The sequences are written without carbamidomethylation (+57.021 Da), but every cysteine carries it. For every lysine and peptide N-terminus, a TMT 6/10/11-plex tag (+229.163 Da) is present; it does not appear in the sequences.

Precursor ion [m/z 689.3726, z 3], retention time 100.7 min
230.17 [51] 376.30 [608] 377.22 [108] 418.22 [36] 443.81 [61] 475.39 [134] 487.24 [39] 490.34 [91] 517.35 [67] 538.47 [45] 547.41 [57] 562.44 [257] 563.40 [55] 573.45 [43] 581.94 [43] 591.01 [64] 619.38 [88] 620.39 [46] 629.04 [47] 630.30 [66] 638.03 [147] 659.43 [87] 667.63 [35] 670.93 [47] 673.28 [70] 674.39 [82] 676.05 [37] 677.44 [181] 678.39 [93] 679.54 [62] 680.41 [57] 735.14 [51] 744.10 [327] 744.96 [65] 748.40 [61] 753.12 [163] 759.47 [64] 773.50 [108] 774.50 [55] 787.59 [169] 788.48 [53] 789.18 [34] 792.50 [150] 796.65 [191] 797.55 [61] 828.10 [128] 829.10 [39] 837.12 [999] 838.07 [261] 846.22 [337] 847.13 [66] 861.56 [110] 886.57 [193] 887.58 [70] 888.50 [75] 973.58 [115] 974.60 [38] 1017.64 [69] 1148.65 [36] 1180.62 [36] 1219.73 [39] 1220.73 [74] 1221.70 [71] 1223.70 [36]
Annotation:
376.30 → y1
377.22 → y1 iso1
475.39 → y2
547.41 → y8^2
562.44 → y3
563.40 → y3 iso1
573.45 → b10^2
591.01 → y9^2
638.03 → b11^2
659.43 → b5
674.39 → y4-NH3
744.10 → b13-H2O^2
753.12 → b13^2
773.50 → b6
787.59 → b14-H2O^2
792.50 → y5
796.65 → b14^2
837.12 → b15-H2O^2
846.22 → b15^2
886.57 → b7
887.58 → b7 iso1
973.58 → b8
974.60 → b8 iso1
1180.62 → y9
Candidate: AASSLNLSN[Deamidated]GETESVK (0.90)
Modifications: deamidation on N9
Calculated monoisotopic mass: 2065.0945 Da
Precursor mass error: +0.7 ppm
Share of listed intensity explained: 63%
Bonds covered: 9 of 15
Source protein: Mitogen-activated protein kinase kinase kinase kinase 4 (MAP4K4, O95819)
Residues: 798-813
Species: Homo sapiens
Order taken from the database: A1-L5, N9-G10, T12-E13

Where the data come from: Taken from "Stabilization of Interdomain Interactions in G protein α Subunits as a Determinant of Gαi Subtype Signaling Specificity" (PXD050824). Organism: Homo sapiens. Digestion of the proteins employed trypsin. MS/MS on Orbitrap Fusion, fragmentation by CID. MS2 resolution: low (0.5 m/z tolerance).